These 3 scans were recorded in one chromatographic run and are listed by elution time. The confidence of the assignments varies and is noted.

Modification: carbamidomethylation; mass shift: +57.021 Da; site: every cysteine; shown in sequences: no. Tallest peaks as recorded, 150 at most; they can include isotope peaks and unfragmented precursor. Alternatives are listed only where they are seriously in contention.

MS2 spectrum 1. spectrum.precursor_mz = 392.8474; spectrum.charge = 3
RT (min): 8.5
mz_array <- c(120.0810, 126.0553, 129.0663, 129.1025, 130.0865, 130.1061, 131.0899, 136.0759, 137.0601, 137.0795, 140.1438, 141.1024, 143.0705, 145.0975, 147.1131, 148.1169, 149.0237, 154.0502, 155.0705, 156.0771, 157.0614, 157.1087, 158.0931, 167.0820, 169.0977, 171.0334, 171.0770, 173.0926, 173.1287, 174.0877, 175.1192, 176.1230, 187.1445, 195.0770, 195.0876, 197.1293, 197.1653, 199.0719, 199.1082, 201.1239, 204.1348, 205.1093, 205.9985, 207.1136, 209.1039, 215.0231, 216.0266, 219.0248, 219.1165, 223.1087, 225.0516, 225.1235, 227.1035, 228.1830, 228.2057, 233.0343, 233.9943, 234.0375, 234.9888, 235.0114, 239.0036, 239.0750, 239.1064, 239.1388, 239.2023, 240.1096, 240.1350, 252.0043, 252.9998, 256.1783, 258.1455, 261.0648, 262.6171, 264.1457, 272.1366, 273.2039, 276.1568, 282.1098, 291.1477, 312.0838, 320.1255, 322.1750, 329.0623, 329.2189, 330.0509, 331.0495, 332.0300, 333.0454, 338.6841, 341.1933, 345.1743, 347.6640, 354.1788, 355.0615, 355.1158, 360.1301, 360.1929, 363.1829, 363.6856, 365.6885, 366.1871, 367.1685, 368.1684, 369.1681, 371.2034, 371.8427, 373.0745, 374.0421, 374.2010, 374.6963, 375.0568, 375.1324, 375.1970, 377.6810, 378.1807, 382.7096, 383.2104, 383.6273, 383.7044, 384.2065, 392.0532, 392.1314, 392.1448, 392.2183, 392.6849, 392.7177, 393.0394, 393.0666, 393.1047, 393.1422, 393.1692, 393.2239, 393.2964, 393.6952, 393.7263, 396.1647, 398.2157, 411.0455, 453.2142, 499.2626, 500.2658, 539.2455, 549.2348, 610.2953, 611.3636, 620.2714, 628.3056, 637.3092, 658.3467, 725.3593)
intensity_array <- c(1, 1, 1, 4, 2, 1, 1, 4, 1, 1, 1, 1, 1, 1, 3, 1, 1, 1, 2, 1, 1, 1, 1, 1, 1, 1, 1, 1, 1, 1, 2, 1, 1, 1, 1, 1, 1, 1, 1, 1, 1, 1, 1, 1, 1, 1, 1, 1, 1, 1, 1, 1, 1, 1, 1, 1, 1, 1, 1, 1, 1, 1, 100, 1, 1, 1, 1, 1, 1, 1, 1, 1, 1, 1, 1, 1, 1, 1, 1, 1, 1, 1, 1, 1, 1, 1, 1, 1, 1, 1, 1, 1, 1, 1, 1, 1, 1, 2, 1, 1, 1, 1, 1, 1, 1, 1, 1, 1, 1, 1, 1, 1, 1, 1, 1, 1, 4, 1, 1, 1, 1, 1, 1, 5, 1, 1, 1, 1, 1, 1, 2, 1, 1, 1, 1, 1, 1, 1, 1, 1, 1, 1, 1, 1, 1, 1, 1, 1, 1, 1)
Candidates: {"NSSYPETGHGK": "60%", "anything else": "40%"}
Marked peaks: 129.1025 (y1-H2O), 130.0865 (y1-NH3), 130.1061 (y1-H2O 13C), 131.0899 (y1-NH3 13C), 136.0759 (imm. Y), 137.0795 (imm. Y 13C), 147.1131 (y1), 148.1169 (y1 13C), 174.0877 (a2), 204.1348 (y2), 341.1933 (y3), 354.1788 (y7-H2O²⁺), 363.1829 (y7²⁺), 363.6856 (y7²⁺ 13C), 398.2157 (y4), 499.2626 (y5), 500.2658 (y5 13C), 549.2348 (b5), 610.2953 (y6-H2O), 628.3056 (y6), 725.3593 (y7)

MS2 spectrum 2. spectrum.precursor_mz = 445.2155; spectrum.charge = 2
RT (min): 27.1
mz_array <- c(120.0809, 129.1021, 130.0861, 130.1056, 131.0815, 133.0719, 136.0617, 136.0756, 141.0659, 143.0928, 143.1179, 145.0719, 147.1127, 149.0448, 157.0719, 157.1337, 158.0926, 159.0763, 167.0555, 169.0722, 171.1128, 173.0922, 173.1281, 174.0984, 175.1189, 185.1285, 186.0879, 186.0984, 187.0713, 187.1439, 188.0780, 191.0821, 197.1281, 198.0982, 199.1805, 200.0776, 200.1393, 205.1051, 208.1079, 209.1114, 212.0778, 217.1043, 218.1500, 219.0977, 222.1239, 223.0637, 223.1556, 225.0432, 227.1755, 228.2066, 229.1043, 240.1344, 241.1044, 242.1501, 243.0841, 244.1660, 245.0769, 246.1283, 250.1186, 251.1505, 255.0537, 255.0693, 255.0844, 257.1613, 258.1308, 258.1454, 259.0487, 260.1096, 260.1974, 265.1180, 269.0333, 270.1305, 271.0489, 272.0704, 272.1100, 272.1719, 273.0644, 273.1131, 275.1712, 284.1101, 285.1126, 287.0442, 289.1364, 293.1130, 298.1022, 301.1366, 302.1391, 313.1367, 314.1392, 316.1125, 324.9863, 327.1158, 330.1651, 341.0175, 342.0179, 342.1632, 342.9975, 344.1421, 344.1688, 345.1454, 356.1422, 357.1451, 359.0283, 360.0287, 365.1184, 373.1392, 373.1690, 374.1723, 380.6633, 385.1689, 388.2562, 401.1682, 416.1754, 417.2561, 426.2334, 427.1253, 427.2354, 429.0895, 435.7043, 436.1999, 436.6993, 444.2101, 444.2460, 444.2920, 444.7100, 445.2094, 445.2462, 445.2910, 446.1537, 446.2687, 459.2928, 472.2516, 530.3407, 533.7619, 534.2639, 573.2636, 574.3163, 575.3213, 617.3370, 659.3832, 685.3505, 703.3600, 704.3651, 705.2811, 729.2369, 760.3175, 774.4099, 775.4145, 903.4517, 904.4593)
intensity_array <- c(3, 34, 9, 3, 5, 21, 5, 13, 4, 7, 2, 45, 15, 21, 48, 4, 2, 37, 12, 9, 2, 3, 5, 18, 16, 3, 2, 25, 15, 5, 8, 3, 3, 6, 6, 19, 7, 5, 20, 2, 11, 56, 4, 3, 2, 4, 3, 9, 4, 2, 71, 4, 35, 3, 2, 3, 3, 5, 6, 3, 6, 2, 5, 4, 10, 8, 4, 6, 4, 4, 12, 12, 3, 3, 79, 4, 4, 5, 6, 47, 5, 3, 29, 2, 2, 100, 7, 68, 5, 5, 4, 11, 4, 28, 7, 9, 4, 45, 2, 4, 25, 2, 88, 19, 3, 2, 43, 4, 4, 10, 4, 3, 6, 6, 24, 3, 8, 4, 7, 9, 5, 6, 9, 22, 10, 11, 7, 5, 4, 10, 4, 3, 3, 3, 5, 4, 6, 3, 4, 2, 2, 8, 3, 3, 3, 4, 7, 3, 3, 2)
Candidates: {"DAEDALQK": "90%"}
Marked peaks: 129.1021 (y1-H2O), 130.0861 (y1-NH3), 130.1056 (y1-H2O 13C), 147.1127 (y1), 159.0763 (a2), 187.0713 (b2), 257.1613 (y2-H2O), 258.1454 (y2-NH3), 275.1712 (y2), 298.1022 (b3-H2O), 316.1125 (b3), 388.2562 (y3), 459.2928 (y4), 574.3163 (y5), 575.3213 (y5 13C), 685.3505 (y6-H2O), 703.3600 (y6), 704.3651 (y6 13C), 774.4099 (y7), 775.4145 (y7 13C)

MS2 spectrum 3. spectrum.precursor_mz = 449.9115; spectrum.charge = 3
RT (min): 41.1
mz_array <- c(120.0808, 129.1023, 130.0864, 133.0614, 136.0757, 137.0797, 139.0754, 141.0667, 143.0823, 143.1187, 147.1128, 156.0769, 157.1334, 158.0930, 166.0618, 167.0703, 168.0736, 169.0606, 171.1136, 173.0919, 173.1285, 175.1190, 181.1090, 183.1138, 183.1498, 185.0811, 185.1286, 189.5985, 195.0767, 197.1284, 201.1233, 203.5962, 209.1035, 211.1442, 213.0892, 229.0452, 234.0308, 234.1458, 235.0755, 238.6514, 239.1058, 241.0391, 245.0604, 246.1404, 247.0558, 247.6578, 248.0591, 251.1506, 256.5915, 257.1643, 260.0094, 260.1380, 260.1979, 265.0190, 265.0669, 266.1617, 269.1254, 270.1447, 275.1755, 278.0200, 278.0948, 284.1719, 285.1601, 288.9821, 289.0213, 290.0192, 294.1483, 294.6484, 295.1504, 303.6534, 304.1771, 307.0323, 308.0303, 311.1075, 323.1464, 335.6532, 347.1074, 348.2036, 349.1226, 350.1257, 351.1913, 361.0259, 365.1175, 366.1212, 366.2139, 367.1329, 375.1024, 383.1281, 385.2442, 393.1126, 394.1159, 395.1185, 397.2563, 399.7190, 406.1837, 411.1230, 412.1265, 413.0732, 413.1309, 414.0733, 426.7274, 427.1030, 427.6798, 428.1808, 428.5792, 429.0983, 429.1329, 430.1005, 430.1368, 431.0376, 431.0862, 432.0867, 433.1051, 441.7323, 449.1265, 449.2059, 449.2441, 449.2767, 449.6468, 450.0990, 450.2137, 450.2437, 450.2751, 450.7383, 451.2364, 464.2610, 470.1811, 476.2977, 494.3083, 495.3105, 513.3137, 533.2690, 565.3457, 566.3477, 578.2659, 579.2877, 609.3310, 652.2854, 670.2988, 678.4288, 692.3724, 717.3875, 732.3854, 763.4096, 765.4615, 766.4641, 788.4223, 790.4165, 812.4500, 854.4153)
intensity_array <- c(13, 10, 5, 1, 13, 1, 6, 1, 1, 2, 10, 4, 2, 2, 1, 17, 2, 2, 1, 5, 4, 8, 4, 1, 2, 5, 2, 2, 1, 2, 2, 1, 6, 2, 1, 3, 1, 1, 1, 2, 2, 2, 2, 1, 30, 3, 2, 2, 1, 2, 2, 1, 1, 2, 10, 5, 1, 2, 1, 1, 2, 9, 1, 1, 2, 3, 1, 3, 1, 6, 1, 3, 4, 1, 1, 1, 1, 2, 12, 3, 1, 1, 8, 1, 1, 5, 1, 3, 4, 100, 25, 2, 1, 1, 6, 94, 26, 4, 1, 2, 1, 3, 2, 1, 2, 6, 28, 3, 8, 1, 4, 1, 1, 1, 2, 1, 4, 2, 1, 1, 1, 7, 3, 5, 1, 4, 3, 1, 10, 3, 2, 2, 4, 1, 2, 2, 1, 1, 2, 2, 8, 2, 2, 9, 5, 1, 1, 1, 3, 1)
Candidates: {"M(ox)GQHISLAPIHK": "90%"}
Marked peaks: 129.1023 (y1-H2O), 130.0864 (y1-NH3), 141.0667 (b2-CH4SO), 147.1128 (y1), 247.6578 (y4²⁺), 266.1617 (y2-H2O), 269.1254 (b3-CH4SO), 284.1719 (y2), 335.6532 (b6²⁺), 397.2563 (y3), 406.1837 (b4-CH4SO), 428.5792 (precursor-CH4SO³⁺), 470.1811 (b4), 476.2977 (y4-H2O), 494.3083 (y4), 495.3105 (y4 13C), 565.3457 (y5), 566.3477 (y5 13C), 652.2854 (b6-H2O), 670.2988 (b6), 678.4288 (y6), 765.4615 (y7), 766.4641 (y7 13C), 790.4165 (b8-CH4SO), 854.4153 (b8)

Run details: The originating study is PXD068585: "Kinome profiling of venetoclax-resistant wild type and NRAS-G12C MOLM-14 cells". Species sampled: Homo sapiens. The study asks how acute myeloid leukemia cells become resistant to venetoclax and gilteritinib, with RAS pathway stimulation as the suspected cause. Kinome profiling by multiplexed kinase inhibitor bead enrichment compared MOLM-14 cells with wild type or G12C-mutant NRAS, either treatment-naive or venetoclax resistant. Experimental condition: strain: MOLM-14; material: cells; genotype: NRAS G12C; extract: multiplexed kinase inhibitor bead enrichment. Digestion protease: trypsin. Fragmentation by HCD; spectra measured on Q Exactive HF.